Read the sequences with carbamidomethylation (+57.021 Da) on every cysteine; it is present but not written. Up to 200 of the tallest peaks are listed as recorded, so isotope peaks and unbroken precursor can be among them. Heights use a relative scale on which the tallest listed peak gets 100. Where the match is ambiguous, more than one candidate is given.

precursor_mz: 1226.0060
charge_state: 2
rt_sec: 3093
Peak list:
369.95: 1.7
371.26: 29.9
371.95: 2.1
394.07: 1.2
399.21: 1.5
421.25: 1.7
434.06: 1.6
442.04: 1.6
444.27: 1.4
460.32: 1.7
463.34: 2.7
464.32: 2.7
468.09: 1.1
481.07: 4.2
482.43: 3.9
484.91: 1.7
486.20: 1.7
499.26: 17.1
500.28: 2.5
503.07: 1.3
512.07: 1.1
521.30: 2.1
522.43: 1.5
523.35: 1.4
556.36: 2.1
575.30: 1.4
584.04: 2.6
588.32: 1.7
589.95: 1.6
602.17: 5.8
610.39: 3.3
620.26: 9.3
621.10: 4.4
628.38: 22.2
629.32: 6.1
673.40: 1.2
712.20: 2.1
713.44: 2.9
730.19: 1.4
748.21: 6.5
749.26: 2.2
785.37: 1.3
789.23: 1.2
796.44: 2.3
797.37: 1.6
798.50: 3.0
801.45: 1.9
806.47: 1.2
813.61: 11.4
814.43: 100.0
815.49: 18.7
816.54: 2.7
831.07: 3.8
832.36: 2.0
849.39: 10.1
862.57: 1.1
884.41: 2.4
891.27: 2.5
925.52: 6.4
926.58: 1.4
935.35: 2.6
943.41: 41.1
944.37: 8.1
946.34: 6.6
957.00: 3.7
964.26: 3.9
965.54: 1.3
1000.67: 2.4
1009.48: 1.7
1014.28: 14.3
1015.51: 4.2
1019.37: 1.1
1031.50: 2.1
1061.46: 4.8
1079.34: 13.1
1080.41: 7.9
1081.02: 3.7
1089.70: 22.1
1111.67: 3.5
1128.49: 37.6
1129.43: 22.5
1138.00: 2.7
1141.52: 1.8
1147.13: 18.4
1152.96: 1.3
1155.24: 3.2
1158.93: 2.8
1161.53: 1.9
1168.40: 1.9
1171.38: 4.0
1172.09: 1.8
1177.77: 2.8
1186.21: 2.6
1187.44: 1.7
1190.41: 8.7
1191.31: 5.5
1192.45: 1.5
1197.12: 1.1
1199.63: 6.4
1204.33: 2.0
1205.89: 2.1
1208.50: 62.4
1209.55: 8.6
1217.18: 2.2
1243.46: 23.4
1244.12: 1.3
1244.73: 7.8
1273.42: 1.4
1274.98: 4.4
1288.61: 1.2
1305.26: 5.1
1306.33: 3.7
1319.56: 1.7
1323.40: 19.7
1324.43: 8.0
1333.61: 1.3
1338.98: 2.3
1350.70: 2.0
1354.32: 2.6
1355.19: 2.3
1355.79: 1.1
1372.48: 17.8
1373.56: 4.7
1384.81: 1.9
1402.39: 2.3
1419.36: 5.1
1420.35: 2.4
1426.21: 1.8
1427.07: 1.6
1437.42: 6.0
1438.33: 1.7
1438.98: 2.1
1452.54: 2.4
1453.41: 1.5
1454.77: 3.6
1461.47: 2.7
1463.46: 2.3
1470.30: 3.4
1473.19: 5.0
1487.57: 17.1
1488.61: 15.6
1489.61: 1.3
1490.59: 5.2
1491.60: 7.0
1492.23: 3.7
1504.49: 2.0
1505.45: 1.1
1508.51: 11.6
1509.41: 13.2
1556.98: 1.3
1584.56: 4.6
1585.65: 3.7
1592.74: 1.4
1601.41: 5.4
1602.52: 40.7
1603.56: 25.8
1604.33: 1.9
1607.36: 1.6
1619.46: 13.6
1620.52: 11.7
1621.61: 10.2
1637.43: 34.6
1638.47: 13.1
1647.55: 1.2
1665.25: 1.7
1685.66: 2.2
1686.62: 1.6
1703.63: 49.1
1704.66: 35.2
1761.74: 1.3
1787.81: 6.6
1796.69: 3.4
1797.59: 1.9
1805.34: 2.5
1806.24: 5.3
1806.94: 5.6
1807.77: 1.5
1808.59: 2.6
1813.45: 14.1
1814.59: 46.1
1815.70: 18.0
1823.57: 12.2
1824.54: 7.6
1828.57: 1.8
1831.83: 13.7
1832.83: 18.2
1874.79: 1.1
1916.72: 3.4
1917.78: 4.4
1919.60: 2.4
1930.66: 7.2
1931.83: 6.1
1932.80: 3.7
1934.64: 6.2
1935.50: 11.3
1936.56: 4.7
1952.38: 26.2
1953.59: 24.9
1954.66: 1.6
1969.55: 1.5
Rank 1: SADCSVQTDDEDNAEWEQPVR - very strong, 99%
Mods: only the fixed ones
Chemical formula: C98H147N29O43S
Monoisotopic mass: 2449.9928 Da
Error: +1.9 ppm
Precursor neutral mass: 2449.997 Da
Order not fixed by the main ion series: S1-A2, C4-S5, P19-R21
Peak assignments: y3 at 371.26, y4 at 499.26, y4 M+1 at 500.28, b5 at 521.30, b6-H2O at 602.17, b6 at 620.26, b6 M+1 at 621.10, y5 at 628.38, y5 M+1 at 629.32, b7 at 748.21, b7 M+1 at 749.26, y6-H2O at 796.44, y6 at 814.43, y6 M+1 at 815.49, b8 at 849.39, y7 at 943.41, y7 M+1 at 944.37, b9-H2O at 946.34, b9 at 964.26, y8 at 1014.28, b10-H2O at 1061.46, b10 at 1079.34, b10 M+1 at 1080.41, y18(2+) at 1089.70, y9 at 1128.49, y9 M+1 at 1129.43, y19(2+) at 1147.13, b11-H2O at 1190.41, b11 at 1208.50, b11 M+1 at 1209.55, y10 at 1243.46, b12 at 1323.40, b12 M+1 at 1324.43, y11 at 1372.48, y11 M+1 at 1373.56, b13-H2O at 1419.36, b13 at 1437.42, b13 M+1 at 1438.33, y12 at 1487.57, y12 M+1 at 1488.61, b14-H2O at 1490.59, b14 at 1508.51, b14 M+1 at 1509.41, y13-H2O at 1584.56, y13 at 1602.52, y13 M+1 at 1603.56, b15-H2O at 1619.46, b15 at 1637.43, b15 M+1 at 1638.47, y14-H2O at 1685.66, y14 at 1703.63, y14 M+1 at 1704.66, y15-NH3 at 1814.59, y15-NH3 M+1 at 1815.70, b16 at 1823.57, b16 M+1 at 1824.54, y15 at 1831.83, y15 M+1 at 1832.83, y16 at 1930.66, y16 M+1 at 1931.83, b17-H2O at 1934.64, b17-NH3 at 1935.50, b17-NH3 M+1 at 1936.56

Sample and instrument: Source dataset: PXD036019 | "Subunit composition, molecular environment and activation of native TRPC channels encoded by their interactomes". Species in the dataset: Mus musculus and Rattus norvegicus. The enzyme used for digestion was trypsin. Fragments were measured at unit resolution, so match them within 0.5 m/z.